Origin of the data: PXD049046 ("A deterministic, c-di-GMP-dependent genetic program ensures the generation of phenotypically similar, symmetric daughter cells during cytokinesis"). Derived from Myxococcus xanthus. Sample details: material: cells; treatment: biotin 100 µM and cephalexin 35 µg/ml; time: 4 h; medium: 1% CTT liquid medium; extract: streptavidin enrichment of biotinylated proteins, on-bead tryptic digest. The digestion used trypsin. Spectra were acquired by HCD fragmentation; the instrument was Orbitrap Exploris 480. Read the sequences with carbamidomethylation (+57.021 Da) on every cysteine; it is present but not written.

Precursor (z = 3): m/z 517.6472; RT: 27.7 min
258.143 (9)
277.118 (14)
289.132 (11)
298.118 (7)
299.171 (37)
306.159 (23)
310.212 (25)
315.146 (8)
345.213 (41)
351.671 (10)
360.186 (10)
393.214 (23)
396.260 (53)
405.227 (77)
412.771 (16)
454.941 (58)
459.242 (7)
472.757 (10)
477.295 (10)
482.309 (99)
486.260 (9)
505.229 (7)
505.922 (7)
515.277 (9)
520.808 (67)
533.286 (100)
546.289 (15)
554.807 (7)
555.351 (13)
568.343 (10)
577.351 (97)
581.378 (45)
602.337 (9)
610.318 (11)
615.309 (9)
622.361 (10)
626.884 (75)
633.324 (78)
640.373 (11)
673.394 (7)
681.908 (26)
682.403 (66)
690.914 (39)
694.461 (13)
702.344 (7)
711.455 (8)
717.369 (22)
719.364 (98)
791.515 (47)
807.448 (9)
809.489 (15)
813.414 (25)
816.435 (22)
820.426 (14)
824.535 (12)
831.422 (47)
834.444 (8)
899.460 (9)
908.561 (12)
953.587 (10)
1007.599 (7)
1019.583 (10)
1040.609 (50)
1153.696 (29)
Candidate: GLQVLSELRPLPTK [99%]
Formula: C70H123N19O20
Monoisotopic mass: 1549.9192 Da
Intensity explained: 35%
Cleavages seen: 9 of 13
Precursor neutral mass: 1549.920 Da
Order taken from the database: G1-L2, P10-L11, P12-K14
Ions assigned: 577.351 is y10^2, 626.884 is y11^2, 520.808 is y9^2, 682.403 is y12-NH3^2, 1040.609 is y9, 345.213 is y3, 690.914 is y12^2, 299.171 is b3, 1153.696 is y10, 681.908 is y12-H2O^2, 412.771 is y7^2, 555.351 is y5, 824.535 is y7, 568.343 is y10-H2O^2, 477.295 is y8^2, 953.587 is y8, 711.455 is y6
Likely interfering peptide: KFELDPTWQVMR (3+, m/z 517.27): 306.159 is y2, 405.227 is y3, 533.286 is y4, 633.324 is b5, 719.364 is y5, 831.422 is b7